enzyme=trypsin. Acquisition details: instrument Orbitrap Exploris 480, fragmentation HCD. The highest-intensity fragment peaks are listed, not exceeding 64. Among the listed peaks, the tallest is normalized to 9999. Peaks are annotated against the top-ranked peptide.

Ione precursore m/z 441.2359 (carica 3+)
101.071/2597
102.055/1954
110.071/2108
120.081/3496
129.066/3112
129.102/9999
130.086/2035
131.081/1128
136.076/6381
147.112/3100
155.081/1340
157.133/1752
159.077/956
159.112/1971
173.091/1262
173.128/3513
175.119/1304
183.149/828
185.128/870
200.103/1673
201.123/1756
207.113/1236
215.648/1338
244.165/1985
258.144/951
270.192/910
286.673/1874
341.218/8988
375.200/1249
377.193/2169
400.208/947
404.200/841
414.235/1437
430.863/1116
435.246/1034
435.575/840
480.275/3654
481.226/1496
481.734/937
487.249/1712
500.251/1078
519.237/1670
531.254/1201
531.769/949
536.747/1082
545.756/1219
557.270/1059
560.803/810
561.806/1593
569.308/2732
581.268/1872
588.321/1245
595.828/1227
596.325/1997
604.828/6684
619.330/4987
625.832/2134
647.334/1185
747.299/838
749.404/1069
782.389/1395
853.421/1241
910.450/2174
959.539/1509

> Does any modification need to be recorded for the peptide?
No reportable modification.

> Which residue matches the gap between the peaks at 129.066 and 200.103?
A residue mass of 71.037, that of alanine (A), matches the observed gap of 71.037.

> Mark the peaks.
a2 101.071 | H immonium 110.071 | b2 129.066 | y1-H2O 129.102 | y1-NH3 130.086 | Y immonium 136.076 | y1 147.112 | b3 200.103 | y2 244.165 | y3 341.218 | y8^2 480.275 | y9^2 561.806 | y10-H2O^2 588.321 | int PIHRD 619.330 | y11^2 625.832 | y6 749.404 | y8 959.539

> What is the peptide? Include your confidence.
AGAYPIHRDPPK 99%

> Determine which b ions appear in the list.
b2 and b3.

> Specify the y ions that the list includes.
y1, y2, y3, y6, y8, y9 and y11.